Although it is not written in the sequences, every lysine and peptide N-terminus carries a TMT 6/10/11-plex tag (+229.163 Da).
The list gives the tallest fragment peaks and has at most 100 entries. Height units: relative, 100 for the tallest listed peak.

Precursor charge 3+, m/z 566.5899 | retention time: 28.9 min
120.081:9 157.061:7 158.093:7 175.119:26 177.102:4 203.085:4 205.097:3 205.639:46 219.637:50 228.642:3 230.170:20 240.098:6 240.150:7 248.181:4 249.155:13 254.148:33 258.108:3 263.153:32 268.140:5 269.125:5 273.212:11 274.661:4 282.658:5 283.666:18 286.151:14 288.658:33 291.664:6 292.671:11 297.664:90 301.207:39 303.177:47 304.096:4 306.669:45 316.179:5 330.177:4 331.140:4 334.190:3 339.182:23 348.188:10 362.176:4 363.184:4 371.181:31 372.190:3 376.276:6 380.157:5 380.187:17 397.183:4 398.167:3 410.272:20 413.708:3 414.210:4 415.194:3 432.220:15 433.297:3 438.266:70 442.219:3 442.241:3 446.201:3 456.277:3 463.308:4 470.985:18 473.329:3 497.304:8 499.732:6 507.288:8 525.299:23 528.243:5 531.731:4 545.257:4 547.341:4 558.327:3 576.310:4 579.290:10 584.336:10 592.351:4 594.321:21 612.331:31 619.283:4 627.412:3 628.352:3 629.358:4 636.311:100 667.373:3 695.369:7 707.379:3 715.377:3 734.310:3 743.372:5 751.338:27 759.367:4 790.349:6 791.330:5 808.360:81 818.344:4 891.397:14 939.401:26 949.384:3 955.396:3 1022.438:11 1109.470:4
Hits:
* AHSSM(+15.99)MGDGFEQR [85%]
* AHSSMM(+15.99)GDGFEQR [10%]
PTMs: oxidation on M5; Calculated monoisotopic mass: 1696.7500 Da; Error: -1.3 ppm; Bond coverage: 12 of 12; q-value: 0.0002; Source protein: Phosphoglycerate kinase (Pgk, Q01604); Position in protein: 170-182; Protein's organism: Drosophila melanogaster; Observed mass: 1696.748 Da
Peak identities (top candidate): 120.081 imm(F) | 158.093 y1-NH3 | 175.119 y1 | 177.102 internal GF-CO | 205.097 internal GF | 219.637 b2++ | 230.170 whole tag | 240.098 internal EQ-H2O | 254.148 b3-H2O++ | 258.108 internal EQ | 263.153 b3++ | 273.212 a1 | 286.151 y2-NH3 | 297.664 b4-H2O++ | 301.207 b1 | 303.177 y2 | 304.096 internal MGD | 306.669 b4++ | 371.181 b5-H2O++ | 380.187 b5++ | 410.272 a2 | 414.210 y3-H2O | 415.194 y3-NH3 | 432.220 y3 | 438.266 b2 | 497.304 a3 | 507.288 b3-H2O | 525.299 b3 | 531.731 b8++ | 545.257 p-CH4SO+++ | 579.290 y4 | 584.336 a4 | 594.321 b4-H2O | 612.331 b4 | 619.283 y5-NH3 | 636.311 y5 | 695.369 b5-CH4SO | 734.310 y6-NH3 | 751.338 y6 | 759.367 b5 | 790.349 y7-H2O | 791.330 y7-NH3 | 808.360 y7 | 939.401 y8 | 1022.438 y9-CH4SO | 1109.470 y10-CH4SO

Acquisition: The sample under study is from Drosophila melanogaster. Sample details: run type: fraction series; strain: w1118; material: thorax (skeletal muscle), male; mixed conditions: age 1 week and 8 weeks; fraction: 10. Proteolysis: trypsin. Acquisition details: instrument Orbitrap Fusion, fragmentation HCD.